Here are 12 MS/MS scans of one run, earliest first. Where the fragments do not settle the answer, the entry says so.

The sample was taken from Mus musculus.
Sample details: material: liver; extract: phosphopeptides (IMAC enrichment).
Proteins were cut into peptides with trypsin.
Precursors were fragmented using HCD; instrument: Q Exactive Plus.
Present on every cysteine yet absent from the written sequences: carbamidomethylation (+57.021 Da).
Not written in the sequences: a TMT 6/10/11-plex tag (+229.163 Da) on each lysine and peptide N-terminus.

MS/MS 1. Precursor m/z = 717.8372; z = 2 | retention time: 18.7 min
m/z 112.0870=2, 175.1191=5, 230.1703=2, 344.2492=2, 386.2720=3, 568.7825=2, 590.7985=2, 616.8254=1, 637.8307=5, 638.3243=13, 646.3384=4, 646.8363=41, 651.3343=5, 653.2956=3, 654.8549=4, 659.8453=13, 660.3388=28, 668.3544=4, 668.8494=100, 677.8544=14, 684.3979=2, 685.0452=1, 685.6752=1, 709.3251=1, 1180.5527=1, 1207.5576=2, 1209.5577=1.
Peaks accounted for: 668.8494 = precursor-H3PO4++ | 175.1191 = y1 | 653.2956 = y5 | 386.2720 = b1 | 112.0870 = immonium R-NH3 | 230.1703 = whole tag | 684.3979 = b4-H3PO4 | 709.3251 = precursor-NH3++
Possible sequences:
1. RQTS[Phospho]YSNNR, likely
2. RQT[Phospho]SYSNNR, unlikely
Source protein: Vasopressin V1a receptor (Avpr1a, Q62463)
Taxon: Mus musculus

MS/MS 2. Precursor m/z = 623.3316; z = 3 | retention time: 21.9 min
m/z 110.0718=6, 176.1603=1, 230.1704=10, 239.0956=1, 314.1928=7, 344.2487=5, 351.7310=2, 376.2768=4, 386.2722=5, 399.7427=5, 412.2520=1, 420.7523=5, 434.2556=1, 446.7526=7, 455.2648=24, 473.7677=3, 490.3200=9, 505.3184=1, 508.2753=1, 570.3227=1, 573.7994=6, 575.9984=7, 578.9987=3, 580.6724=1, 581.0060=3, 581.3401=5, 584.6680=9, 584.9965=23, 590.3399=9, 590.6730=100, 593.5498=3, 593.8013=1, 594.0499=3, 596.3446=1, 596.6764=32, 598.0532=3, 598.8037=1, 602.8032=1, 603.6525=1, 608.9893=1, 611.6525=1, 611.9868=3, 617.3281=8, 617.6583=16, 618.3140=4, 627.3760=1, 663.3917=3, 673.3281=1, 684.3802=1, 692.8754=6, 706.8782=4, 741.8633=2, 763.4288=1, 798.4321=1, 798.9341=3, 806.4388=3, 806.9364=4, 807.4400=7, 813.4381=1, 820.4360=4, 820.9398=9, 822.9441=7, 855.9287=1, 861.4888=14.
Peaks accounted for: 590.6730 = precursor-H3PO4+++ | 455.2648 = b6-H3PO4++ | 617.6583 = precursor-NH3+++ | 861.4888 = y6 | 230.1704 = whole tag | 617.3281 = precursor-H2O+++ | 692.8754 = y11-H3PO4++ | 386.2722 = b1 | 420.7523 = b5++ | 376.2768 = y1 | 663.3917 = y4 | 741.8633 = y11++ | 505.3184 = y2 | 673.3281 = b10-H2O++
Possible sequences:
1. RPSNRS[Phospho]PTSAEK, confident
Error: +0.6 ppm
Source protein: Pleckstrin homology domain-containing family G member 3 (Plekhg3, Q4VAC9)
Taxon: Mus musculus

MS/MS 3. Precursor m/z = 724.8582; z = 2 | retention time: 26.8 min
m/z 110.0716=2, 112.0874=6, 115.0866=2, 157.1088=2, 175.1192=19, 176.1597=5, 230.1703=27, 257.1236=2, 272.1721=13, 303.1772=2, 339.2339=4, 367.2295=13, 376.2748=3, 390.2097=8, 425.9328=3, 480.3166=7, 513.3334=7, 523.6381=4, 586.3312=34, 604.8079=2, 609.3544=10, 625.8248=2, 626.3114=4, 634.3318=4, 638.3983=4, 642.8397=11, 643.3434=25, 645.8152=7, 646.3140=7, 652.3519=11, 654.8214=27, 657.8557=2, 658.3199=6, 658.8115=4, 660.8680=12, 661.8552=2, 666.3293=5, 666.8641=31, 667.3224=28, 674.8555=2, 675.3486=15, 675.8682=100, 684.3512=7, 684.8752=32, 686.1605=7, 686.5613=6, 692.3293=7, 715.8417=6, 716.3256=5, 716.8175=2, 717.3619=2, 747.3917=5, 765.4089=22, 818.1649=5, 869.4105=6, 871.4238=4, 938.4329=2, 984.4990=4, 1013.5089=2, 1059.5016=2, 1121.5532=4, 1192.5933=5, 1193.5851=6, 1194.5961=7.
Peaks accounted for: 675.8682 = precursor-H3PO4++ | 586.3312 = y5 | 230.1703 = whole tag | 765.4089 = b5-H3PO4 | 175.1192 = y1 | 367.2295 = b1 | 609.3544 = b3 | 390.2097 = y3 | 480.3166 = b2 | 112.0874 = immonium R-NH3 | 339.2339 = a1 | 871.4238 = y8-H3PO4 | 303.1772 = y2 | 110.0716 = immonium H | 1059.5016 = b7 | 157.1088 = y1-H2O
Possible sequences:
1. HLESS[Phospho]PVSQR, probable
2. HLES[Phospho]SPVSQR, unlikely
Error: -0.3 ppm
Source protein: RIKEN cDNA 2900026A02 gene (2900026A02Rik, A0A1B0GR85)
Taxon: Mus musculus

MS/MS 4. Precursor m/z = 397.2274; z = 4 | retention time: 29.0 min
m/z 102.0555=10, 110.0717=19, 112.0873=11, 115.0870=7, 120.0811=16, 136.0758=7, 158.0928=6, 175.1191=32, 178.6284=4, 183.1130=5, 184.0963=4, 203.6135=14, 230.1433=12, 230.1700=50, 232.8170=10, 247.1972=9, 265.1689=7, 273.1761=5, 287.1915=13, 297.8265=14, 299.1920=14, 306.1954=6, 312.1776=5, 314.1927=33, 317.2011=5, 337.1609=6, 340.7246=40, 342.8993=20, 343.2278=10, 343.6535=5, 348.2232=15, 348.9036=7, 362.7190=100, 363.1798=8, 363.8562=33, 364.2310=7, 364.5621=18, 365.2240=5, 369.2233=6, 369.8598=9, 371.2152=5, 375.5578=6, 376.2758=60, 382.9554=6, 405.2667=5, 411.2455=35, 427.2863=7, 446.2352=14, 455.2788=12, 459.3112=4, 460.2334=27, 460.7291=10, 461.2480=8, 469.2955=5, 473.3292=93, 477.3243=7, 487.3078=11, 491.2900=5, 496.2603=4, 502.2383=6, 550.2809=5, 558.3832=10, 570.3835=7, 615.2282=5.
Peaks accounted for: 362.7190 = b5-H3PO4++ | 473.3292 = y2 | 376.2758 = y1 | 230.1700 = whole tag | 411.2455 = b6-H3PO4++ | 314.1927 = b4-H3PO4++ | 460.2334 = b6++ | 112.0873 = immonium R-NH3 | 363.1798 = b4++ | 570.3835 = y3
Possible sequences:
1. RTAS[Phospho]PPPPPK, probable
Error: +0.6 ppm
Source protein: Serine/arginine repetitive matrix protein 1 (Srrm1, Q52KI8)
Taxon: Mus musculus

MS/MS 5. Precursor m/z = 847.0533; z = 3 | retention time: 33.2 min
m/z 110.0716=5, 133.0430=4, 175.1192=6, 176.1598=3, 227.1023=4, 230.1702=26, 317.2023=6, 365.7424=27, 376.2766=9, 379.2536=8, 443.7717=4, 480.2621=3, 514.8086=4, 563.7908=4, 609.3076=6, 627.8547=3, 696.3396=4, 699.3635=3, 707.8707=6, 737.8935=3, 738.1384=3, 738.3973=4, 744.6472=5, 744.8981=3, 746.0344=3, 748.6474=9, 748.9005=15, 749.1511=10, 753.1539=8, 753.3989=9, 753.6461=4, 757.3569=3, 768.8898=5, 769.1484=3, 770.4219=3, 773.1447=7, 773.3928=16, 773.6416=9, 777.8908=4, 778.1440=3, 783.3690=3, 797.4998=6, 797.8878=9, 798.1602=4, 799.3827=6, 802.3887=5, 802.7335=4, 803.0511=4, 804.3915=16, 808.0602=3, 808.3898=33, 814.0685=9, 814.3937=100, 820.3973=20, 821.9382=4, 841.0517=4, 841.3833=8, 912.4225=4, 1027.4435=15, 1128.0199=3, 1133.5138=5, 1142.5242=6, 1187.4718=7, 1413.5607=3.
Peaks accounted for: 814.3937 = precursor-H3PO4+++ | 365.7424 = y4++ | 230.1702 = whole tag | 1027.4435 = b7 | 376.2766 = y1 | 841.3833 = precursor-NH3+++ | 1187.4718 = b8 | 707.8707 = y11-H3PO4++ | 609.3076 = b3 | 317.2023 = b1 | 514.8086 = y8-H3PO4++ | 841.0517 = precursor-H2O+++ | 912.4225 = b6 | 696.3396 = b4 | 133.0430 = immonium C(cam) | 563.7908 = y8++ | 227.1023 = internal PE | 443.7717 = y6-H3PO4++ | 783.3690 = b5 | 480.2621 = b2 | 627.8547 = y10-H3PO4++ | 1413.5607 = b10
Possible sequences:
1. SYESSEDCPEAASS[Phospho]PTRK, likely
2. SYESSEDCPEAAS[Phospho]SPTRK, unlikely
Source protein: RNA demethylase ALKBH5 (Alkbh5, Q3TSG4)
Taxon: Mus musculus

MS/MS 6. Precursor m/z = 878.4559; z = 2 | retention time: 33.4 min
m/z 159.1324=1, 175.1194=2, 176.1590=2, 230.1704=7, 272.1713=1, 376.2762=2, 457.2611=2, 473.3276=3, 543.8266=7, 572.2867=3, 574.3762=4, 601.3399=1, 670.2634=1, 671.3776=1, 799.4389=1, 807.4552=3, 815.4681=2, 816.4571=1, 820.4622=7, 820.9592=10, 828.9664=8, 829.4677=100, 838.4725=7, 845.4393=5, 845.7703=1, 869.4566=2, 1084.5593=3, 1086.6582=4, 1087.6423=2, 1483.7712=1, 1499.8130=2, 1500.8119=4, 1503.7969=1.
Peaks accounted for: 829.4677 = precursor-H3PO4++ | 543.8266 = y8++ | 230.1704 = whole tag | 574.3762 = y3 | 572.2867 = b4-H3PO4 | 473.3276 = y2 | 1084.5593 = b9-H3PO4 | 376.2762 = y1 | 869.4566 = precursor-H2O++ | 457.2611 = b3-H3PO4 | 670.2634 = b4 | 601.3399 = y9++
Possible sequences:
1. SAS[Phospho]DAGIRDTPK, likely
2. S[Phospho]ASDAGIRDTPK, unlikely
Source protein: SH3 and PX domain-containing protein 2A (Sh3pxd2a, O89032)
Taxon: Mus musculus

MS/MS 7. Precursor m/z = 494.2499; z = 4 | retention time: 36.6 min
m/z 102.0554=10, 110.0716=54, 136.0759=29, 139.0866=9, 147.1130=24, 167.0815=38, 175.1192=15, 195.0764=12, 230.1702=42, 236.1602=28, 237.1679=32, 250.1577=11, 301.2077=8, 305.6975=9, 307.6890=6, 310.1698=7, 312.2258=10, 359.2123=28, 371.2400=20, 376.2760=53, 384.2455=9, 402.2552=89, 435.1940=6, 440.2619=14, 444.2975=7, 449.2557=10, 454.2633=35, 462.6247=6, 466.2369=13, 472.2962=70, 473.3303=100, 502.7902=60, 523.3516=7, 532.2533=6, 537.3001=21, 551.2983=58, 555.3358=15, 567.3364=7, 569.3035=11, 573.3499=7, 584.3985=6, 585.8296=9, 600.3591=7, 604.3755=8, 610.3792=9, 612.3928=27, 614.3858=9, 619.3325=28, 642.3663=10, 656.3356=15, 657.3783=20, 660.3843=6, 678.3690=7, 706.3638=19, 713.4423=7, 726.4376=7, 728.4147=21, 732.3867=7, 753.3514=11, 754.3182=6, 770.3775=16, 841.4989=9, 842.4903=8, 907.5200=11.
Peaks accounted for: 473.3303 = y2 | 472.2962 = b2 | 502.7902 = y7++ | 110.0716 = immonium H | 376.2760 = y1 | 230.1702 = whole tag | 454.2633 = y6++ | 237.1679 = y2++ | 619.3325 = b3 | 359.2123 = b1 | 537.3001 = y8-H3PO4++ | 706.3638 = b4 | 555.3358 = b3-CH4SO | 907.5200 = y6 | 642.3663 = b4-CH4SO | 102.0554 = immonium E | 305.6975 = y3++ | 585.8296 = y9-H3PO4++ | 678.3690 = a4 | 444.2975 = a2 | 532.2533 = internal PPAEH
Possible sequences:
1. ELM[Oxidation]SPS[Phospho]PPAEHPK, confident
Error: -1.5 ppm
Source protein: Proline and serine-rich protein 2 (Proser2, Q8C5R2)
Taxon: Mus musculus

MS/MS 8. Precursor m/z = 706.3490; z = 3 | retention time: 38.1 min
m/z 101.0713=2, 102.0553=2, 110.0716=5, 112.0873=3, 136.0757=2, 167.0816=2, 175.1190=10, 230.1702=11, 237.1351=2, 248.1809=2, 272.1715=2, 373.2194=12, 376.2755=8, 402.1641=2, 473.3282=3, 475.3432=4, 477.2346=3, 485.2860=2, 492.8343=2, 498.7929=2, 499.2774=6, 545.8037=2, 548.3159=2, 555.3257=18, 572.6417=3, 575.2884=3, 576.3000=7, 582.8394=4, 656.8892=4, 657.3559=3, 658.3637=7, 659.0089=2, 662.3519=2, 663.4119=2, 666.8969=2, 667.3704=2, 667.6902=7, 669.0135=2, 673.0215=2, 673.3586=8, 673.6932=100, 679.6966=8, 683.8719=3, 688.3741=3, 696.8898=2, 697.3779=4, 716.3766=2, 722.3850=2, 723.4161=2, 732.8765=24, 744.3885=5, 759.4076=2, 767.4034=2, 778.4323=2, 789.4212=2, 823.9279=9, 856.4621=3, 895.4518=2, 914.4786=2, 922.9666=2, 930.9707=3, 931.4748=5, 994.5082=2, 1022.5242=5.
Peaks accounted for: 673.6932 = precursor-H3PO4+++ | 732.8765 = b12++ | 555.3257 = y5-H3PO4 | 373.2194 = y3 | 230.1702 = whole tag | 175.1190 = y1 | 823.9279 = b14-H3PO4++ | 673.3586 = b4 | 576.3000 = b3 | 499.2774 = b7++ | 1022.5242 = y10-H3PO4 | 744.3885 = b5 | 477.2346 = b2 | 112.0873 = immonium R-NH3 | 548.3159 = a3 | 767.4034 = y7-H3PO4 | 722.3850 = y14-H3PO4++ | 922.9666 = b16-H3PO4++ | 789.4212 = b13++
Possible sequences:
1. SCVPAPRPSAPDLS[Phospho]PTR, probable
Error: -4.1 ppm

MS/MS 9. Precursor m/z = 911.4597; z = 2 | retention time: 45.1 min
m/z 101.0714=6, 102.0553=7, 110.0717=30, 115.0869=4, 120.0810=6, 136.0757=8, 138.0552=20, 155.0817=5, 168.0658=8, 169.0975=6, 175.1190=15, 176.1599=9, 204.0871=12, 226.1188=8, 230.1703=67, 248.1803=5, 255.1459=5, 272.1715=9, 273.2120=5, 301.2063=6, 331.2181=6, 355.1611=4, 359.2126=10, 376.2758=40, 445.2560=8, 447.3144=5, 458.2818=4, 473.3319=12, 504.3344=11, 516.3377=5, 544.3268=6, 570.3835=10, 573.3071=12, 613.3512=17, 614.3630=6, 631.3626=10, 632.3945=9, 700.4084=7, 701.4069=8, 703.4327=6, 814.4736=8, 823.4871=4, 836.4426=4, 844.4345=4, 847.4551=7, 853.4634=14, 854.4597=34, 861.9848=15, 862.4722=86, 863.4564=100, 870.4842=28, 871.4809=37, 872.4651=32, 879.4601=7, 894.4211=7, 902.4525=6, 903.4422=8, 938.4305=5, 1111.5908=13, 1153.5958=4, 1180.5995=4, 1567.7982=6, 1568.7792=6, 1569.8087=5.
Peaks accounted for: 862.4722 = precursor-H3PO4++ | 230.1703 = whole tag | 854.4597 = b8-H3PO4 | 870.4842 = y7 | 613.3512 = b5-H3PO4 | 175.1190 = y1 | 853.4634 = y7-NH3 | 1111.5908 = y10 | 272.1715 = y2 | 445.2560 = b3 | 136.0757 = immonium Y | 101.0714 = immonium Q | 544.3268 = b4 | 902.4525 = precursor-H2O++ | 301.2063 = b1 | 273.2120 = a1 | 255.1459 = y2-NH3 | 516.3377 = a4 | 1180.5995 = y11-H3PO4
Possible sequences:
1. AGSVS[Phospho]PGSPPYLQPR, probable
2. AGSVSPGS[Phospho]PPYLQPR, unlikely
Error: +1.3 ppm
Source protein: Tensin-2 (Tns2, Q8CGB6)
Taxon: Mus musculus

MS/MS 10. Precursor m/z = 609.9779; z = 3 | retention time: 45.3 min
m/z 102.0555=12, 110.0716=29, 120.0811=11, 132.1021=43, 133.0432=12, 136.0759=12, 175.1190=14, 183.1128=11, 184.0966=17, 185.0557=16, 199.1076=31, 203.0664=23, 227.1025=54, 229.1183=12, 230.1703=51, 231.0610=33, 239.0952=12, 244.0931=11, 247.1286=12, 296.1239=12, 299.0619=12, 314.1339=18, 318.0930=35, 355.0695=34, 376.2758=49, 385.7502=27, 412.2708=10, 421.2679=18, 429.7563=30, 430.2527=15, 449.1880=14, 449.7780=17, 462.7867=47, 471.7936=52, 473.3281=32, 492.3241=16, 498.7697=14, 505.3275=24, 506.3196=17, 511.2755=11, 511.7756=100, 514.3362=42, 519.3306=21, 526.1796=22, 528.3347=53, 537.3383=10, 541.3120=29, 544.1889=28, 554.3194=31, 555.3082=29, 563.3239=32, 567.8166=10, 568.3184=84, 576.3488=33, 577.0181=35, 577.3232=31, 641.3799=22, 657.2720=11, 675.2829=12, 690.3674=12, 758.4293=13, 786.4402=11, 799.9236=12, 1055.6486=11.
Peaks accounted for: 511.7756 = b5-H2O++ | 568.3184 = b6-H2O++ | 528.3347 = b6-H3PO4++ | 471.7936 = b5-H3PO4++ | 230.1703 = whole tag | 132.1021 = y1 | 318.0930 = internal SDD | 577.3232 = b6++ | 544.1889 = internal PESDD | 385.7502 = b3-H3PO4++ | 641.3799 = b8-H3PO4++ | 314.1339 = internal PES | 421.2679 = b4-H3PO4++ | 449.1880 = y4 | 675.2829 = y6 | 799.9236 = b11-H3PO4++ | 102.0555 = immonium E | 690.3674 = b8++ | 296.1239 = internal PES-H2O | 229.1183 = y2-H2O | 247.1286 = y2 | 657.2720 = y6-H2O
Possible sequences:
1. KNS[Phospho]ATIPESDDL, confident
Error: +2.7 ppm
Source protein: Histidine ammonia-lyase (Hal, P35492)
Taxon: Mus musculus

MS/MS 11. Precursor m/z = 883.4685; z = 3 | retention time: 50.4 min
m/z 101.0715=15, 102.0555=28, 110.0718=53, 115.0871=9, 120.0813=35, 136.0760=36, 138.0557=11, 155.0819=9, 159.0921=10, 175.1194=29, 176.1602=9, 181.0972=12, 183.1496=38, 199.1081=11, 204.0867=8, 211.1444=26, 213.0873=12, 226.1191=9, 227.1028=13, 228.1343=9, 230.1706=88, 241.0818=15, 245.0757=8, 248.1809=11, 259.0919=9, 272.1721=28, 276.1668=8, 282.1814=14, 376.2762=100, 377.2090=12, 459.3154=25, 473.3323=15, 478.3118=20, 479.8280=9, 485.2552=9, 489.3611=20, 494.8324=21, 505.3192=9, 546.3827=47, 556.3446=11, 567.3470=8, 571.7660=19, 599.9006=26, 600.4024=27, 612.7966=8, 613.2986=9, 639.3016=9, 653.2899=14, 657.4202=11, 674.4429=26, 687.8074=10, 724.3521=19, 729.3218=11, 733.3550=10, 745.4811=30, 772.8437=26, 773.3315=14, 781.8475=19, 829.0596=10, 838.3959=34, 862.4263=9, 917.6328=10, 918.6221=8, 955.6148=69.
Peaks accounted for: 376.2762 = y1 | 230.1706 = whole tag | 955.6148 = y7 | 546.3827 = y3 | 136.0760 = immonium Y | 838.3959 = b12-H2O++ | 745.4811 = y5 | 674.4429 = y4 | 478.3118 = y7++ | 489.3611 = y2 | 781.8475 = b11-H2O++ | 571.7660 = b7++ | 101.0715 = immonium Q | 282.1814 = internal PLA | 657.4202 = y4-NH3 | 556.3446 = b3-H2O | 687.8074 = b9-H2O++
Possible sequences:
1. RSTCT[Phospho]INYSTSLPLAQGIK, unlikely
2. RS[Phospho]TCTINYSTSLPLAQGIK, unlikely
3. RST[Phospho]CTINYSTSLPLAQGIK, unlikely
4. RSTCTINY[Phospho]STSLPLAQGIK, unlikely

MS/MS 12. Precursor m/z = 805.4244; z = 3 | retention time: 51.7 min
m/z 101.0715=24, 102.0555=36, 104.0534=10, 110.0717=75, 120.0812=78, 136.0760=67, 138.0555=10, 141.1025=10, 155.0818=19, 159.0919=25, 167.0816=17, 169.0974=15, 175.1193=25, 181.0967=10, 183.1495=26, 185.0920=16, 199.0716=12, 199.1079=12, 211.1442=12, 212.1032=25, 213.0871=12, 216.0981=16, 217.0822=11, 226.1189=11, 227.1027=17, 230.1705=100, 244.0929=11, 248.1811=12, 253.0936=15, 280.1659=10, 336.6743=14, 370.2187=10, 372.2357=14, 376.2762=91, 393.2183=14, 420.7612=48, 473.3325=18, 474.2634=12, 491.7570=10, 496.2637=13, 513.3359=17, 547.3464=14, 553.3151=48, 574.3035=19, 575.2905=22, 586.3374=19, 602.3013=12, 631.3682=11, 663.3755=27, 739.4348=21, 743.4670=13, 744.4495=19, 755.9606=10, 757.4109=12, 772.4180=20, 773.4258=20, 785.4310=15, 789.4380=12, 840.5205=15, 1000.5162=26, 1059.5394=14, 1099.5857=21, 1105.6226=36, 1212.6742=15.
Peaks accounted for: 230.1705 = whole tag | 376.2762 = y1 | 110.0717 = immonium H | 553.3151 = y8-H3PO4++ | 1105.6226 = y8-H3PO4 | 102.0555 = immonium E | 101.0715 = immonium Q | 739.4348 = y4 | 574.3035 = b3 | 513.3359 = y2 | 602.3013 = y8++ | 370.2187 = y4++
Possible sequences:
1. SEQPLSQVLPSLS[Phospho]PEHK, possible
2. SEQPLSQVLPS[Phospho]LSPEHK, unlikely
Source protein: Serine/arginine repetitive matrix protein 2 (Srrm2, Q8BTI8)
Taxon: Mus musculus